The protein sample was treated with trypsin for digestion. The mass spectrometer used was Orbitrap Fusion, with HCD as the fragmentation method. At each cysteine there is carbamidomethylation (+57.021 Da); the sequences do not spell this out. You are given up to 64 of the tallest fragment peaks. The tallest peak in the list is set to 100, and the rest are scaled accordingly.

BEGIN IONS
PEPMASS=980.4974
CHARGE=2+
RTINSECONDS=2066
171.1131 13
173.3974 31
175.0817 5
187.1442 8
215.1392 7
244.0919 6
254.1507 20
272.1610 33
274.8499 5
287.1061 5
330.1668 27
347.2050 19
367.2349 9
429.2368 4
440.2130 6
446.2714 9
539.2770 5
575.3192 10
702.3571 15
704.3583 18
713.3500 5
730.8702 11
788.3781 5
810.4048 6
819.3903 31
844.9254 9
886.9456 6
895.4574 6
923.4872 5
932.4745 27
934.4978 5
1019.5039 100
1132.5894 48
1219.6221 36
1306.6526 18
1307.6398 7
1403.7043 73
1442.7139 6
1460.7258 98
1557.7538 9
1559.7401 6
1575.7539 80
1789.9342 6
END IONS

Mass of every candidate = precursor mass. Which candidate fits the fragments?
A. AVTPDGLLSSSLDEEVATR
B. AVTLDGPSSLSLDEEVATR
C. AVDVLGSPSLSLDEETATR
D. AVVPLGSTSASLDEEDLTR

The answer is B.

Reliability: 0.99
Fragment ions:
347.2050	y(3)
446.2714	y(4)
575.3192	y(5)
704.3583	y(6)
819.3903	y(7)
932.4745	y(8)
1019.5039	y(9)
1132.5894	y(10)
1219.6221	y(11)
1306.6526	y(12)
1403.7043	y(13)
702.3571	y(13)^2
1460.7258	y(14)
730.8702	y(14)^2
1575.7539	y(15)
788.3781	y(15)^2
844.9254	y(16)^2
895.4574	y(17)^2
171.1131	b(2)
272.1610	b(3)
1442.7139	y(14)-H2O
1557.7538	y(15)-H2O
254.1507	b(3)-H2O
367.2349	b(4)-H2O
810.4048	b(9)-H2O
923.4872	b(10)-H2O
187.1442	int(TL-CO)
215.1392	int(TL)
330.1668	int(TLD)
429.2368	int(VTLD)